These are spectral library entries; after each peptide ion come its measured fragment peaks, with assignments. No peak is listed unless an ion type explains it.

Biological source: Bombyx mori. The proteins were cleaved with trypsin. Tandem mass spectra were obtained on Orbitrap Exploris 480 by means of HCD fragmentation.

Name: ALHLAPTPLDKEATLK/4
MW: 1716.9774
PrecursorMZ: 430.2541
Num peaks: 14
157.134 100 a2
185.129 61 b2
260.198 22 y2
302.185 18 b6++
304.177 22 b3-H2O
322.189 66 b3
338.867 19 y9+++
435.272 32 b4
506.311 71 b5
507.797 68 y9++
561.329 15 y5
689.423 14 y6
804.447 45 y7
917.533 26 y8
Confidence: near certain

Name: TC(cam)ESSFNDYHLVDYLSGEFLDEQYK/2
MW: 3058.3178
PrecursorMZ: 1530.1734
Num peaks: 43
258.109 12 EQ internal
262.086 31 b2
310.177 61 y2
373.137 16 DEQ internal
376.190 12 FLD internal
391.129 27 b3
420.226 29 y3-H2O
438.236 40 y3
478.161 15 b4
549.268 26 y4-H2O
567.280 100 y4
665.280 11 y5-NH3
682.307 72 y5
694.251 10 b6-H2O
795.391 41 y6
941.333 29 b8
1071.504 15 y8
1128.525 49 y9
1213.464 31 a10
1215.557 72 y10
1223.443 12 b10-H2O
1224.423 11 b10-NH3
1241.457 80 b10
1326.552 22 a11
1328.643 34 y11
1354.542 71 b11
1453.614 66 b12
1491.709 67 y12
1521.179 18 precursor-H2O++
1521.675 46 precursor-H2O++ 13C
1568.640 66 b13
1606.732 71 y13
1705.812 60 y14
1731.714 35 b14
1818.896 46 y15
1844.797 39 b15
1913.818 10 b16-H2O
1931.820 13 b16
1955.948 41 y16
2264.955 15 b19
2348.066 9 y19
2378.031 13 b20
2493.052 22 b21
Confidence: near certain

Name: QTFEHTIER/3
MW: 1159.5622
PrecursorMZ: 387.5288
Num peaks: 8
158.093 25 y1-NH3
175.120 100 y1
304.163 15 y2
319.177 17 y5-H2O++
328.181 17 y5++
383.697 14 y6-H2O++
417.247 19 y3
518.295 43 y4
Confidence: near certain